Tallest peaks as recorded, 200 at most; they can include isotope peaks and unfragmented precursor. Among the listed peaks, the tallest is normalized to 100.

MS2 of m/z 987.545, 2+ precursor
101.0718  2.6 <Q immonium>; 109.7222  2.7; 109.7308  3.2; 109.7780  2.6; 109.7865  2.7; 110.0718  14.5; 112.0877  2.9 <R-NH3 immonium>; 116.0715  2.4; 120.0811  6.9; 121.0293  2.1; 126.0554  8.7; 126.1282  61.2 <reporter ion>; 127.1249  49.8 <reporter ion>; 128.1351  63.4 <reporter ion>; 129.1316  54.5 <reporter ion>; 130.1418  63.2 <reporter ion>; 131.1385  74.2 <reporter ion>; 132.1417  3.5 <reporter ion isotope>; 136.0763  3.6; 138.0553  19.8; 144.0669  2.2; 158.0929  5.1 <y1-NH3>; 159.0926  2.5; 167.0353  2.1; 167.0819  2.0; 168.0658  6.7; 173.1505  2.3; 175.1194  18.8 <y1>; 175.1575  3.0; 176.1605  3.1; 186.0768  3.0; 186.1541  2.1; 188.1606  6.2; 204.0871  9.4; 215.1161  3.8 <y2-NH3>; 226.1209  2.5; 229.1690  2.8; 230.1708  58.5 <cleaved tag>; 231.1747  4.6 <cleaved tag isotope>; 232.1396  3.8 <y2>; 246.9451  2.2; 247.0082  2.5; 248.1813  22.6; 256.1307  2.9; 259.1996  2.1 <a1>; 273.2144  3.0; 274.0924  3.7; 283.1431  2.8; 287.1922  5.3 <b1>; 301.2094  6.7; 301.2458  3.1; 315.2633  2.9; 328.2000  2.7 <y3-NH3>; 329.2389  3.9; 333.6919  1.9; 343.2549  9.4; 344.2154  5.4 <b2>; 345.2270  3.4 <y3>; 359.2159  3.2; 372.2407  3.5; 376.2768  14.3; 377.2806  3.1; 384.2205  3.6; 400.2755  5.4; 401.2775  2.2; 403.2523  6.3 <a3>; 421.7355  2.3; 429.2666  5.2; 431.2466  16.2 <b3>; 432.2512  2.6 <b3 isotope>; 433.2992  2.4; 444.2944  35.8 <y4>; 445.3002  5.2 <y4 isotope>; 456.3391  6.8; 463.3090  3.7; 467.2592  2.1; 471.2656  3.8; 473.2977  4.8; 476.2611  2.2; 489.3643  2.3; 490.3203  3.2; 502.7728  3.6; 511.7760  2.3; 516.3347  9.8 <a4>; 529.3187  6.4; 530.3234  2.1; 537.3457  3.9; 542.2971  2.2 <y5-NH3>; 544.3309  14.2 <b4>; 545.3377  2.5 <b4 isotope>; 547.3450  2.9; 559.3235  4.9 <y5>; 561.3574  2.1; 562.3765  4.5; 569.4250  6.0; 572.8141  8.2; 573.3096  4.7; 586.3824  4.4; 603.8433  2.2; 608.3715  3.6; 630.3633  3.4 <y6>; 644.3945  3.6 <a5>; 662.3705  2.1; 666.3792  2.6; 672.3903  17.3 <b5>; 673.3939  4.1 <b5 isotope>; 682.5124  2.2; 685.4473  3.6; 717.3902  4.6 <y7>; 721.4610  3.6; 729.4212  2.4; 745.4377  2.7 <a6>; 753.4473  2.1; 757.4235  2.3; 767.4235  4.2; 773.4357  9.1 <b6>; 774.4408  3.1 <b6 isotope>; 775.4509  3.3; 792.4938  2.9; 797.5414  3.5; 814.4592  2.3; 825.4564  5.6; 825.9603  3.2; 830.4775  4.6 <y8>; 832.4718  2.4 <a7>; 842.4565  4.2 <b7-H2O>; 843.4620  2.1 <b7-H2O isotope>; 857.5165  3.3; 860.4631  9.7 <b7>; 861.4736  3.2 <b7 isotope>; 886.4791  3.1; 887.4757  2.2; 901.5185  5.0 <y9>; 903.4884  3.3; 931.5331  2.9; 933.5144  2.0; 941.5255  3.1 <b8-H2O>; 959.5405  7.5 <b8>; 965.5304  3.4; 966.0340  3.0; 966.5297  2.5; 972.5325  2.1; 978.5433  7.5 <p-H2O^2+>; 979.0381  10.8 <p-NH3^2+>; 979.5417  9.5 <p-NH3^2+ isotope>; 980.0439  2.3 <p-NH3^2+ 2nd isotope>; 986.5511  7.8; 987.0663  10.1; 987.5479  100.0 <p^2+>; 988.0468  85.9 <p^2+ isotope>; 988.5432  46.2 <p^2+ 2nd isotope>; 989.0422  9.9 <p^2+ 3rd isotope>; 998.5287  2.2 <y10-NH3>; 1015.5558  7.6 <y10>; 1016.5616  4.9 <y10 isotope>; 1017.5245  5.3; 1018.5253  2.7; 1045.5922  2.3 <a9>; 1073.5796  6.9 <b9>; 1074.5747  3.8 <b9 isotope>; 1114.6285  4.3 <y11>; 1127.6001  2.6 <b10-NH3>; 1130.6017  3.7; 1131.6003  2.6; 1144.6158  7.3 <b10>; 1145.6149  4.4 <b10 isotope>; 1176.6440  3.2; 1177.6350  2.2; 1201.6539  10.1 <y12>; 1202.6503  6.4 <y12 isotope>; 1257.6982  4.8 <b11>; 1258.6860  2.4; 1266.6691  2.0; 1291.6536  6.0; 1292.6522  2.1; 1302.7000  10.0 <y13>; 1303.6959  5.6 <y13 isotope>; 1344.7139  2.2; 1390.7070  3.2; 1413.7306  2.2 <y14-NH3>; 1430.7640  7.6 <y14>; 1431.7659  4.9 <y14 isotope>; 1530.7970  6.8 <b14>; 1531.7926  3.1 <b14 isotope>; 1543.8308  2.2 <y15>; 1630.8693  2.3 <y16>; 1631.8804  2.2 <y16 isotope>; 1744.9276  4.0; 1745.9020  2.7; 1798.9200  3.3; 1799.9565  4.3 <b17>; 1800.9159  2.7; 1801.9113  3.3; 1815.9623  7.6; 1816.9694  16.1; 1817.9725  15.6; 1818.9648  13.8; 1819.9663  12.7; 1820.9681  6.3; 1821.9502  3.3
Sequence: [TMT6plex]-GGSIQTSVNALSADVLGR (0.99)
Modified residues: a TMT 6/10/11-plex tag on the N-terminus | Cleavages seen: 17 of 17 | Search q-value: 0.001 | Protein: T-complex protein 1 subunit eta (CCT7, Q99832) | Protein positions: 327-344 | Measured neutral mass: 1973.075 Da | Cleavage: one end was not made by the enzyme | Order taken from the database: none

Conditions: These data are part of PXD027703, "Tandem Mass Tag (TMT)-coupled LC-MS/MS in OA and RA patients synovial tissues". This sample is of Homo sapiens origin. Conditions of this sample: run type: fraction series; material: synovial tissue; mixed groups: rheumatoid arthritis pools and osteoarthritis pools; extract: high pH reversed-phase peptide fraction. enzyme=trypsin. Spectra were acquired by HCD fragmentation; the instrument was Q Exactive.